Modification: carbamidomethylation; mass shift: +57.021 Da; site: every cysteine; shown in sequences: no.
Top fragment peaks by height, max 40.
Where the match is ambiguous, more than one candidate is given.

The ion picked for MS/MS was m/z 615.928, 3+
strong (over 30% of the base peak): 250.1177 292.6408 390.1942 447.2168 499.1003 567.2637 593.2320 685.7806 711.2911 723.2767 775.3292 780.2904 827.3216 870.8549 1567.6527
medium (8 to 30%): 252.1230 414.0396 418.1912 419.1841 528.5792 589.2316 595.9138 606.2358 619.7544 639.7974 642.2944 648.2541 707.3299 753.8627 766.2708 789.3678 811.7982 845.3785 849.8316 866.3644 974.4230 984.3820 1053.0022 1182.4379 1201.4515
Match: NYFMRCEGFGHGGGEK
Estimated confidence: probable
Modifications: only the fixed ones | Molecular formula: C79H112N24O24S2 | Theoretical neutral mass: 1844.7723 Da | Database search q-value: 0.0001 | Neutral mass: 1844.762 Da
Marked peaks: a2 = 250.1177; y6++ = 292.6408; y4 = 390.1942; y5 = 447.2168; y9 = 845.3785; y15++ = 866.3644; y10 = 974.4230

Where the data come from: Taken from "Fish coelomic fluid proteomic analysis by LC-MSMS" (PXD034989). The proteins had been digested by trypsin. The peptides were measured on timsTOF Pro.